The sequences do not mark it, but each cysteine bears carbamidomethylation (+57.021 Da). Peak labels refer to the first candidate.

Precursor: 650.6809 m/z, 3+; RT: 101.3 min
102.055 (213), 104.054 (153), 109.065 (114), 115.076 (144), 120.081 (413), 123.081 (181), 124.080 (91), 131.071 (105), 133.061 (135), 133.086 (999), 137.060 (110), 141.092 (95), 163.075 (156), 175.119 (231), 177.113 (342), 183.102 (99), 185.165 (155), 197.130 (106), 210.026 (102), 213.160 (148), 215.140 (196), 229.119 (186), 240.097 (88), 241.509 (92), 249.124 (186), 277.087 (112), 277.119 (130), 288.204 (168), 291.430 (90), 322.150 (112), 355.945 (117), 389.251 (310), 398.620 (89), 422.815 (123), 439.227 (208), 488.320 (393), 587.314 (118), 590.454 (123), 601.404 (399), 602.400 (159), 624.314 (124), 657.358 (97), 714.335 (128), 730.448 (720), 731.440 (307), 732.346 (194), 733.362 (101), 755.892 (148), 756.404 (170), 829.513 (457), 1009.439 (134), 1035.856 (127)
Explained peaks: 102.055 a1, 104.054 imm(M), 120.081 imm(F), 175.119 y1, 185.165 internal LV-CO, 197.130 internal TL-H2O, 213.160 internal LV, 215.140 internal TL, 229.119 internal VE, 249.124 a2, 277.087 internal M[+15.9949]E, 277.119 b2, 288.204 y2, 389.251 y3, 488.320 y4, 601.404 y5, 730.448 y6, 829.513 y7
Match: EFVEQVM[+15.9949]ELVELVTLR, 99%
PTMs: oxidation on M7; Formula: C87H144N20O28S; Calculated monoisotopic mass: 1949.0180 Da; Error: +1.5 ppm; Matched intensity: 46%; Backbone bonds with an ion: 8 of 15; Source protein: ABC transporter domain-containing protein (AXG93_673s1320, A0A176WKS9); Position in protein: 1041-1056; Species: Marchantia polymorpha; Residues whose order the peaks leave open: E1-F2, V3-L9

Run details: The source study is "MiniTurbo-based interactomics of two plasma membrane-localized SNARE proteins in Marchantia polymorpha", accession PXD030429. Biological source: Marchantia polymorpha. Streptavidin or Myc-Trap pulldown, on-bead trypsin digestion, stage-tip desalting; nanoLC C18 (EASY-nLC) coupled to Q Exactive (Plus), DDA Top10/Top15 HCD. Cleaved with trypsin. Instrument used: Q Exactive. Fragmentation used: HCD.